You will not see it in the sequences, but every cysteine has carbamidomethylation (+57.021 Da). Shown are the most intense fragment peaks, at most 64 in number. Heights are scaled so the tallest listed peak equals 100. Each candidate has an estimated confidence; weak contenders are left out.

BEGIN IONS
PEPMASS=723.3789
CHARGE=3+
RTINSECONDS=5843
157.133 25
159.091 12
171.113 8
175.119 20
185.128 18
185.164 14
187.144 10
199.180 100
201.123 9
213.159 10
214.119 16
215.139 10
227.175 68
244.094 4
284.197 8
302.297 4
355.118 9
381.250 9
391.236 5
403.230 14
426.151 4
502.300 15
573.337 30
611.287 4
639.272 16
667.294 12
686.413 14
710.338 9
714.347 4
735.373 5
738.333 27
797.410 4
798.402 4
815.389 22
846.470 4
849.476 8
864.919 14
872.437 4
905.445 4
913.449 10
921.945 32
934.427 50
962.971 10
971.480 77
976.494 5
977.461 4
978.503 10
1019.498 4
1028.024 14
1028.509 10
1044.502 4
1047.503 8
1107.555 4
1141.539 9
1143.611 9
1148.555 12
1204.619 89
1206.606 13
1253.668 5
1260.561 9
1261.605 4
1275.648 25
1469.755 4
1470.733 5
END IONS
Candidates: {"IIVNVCGHAPEEYLAVVER": "very strong"}
Intensity explained: 68% | Bonds covered: 15 of 18 | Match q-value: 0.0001 | Observed mass: 2167.115 Da | Order taken from the database: G7-H8, V17-E18
Fragment annotation: 157.133 internal LA-CO, 171.113 internal AV, 175.119 y1+, 185.128 internal LA, 185.164 internal IV-CO, 199.180 a2+, 213.159 internal IV, 214.119 internal VN, 227.175 b2+, 284.197 internal LAV, 355.118 internal CGH, 403.230 y3+, 502.300 y4+, 573.337 y5+, 686.413 y6+, 735.373 y13++, 798.402 b14++, 815.389 y14++, 849.476 y7+, 864.919 y15++, 921.945 y16++, 962.971 y17-NH3++, 971.480 y17++, 1019.498 y18-NH3++, 1028.024 y18++, 1107.555 y9+, 1204.619 y10+, 1275.648 y11+, 1469.755 y13+

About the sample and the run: Digestion enzyme: trypsin.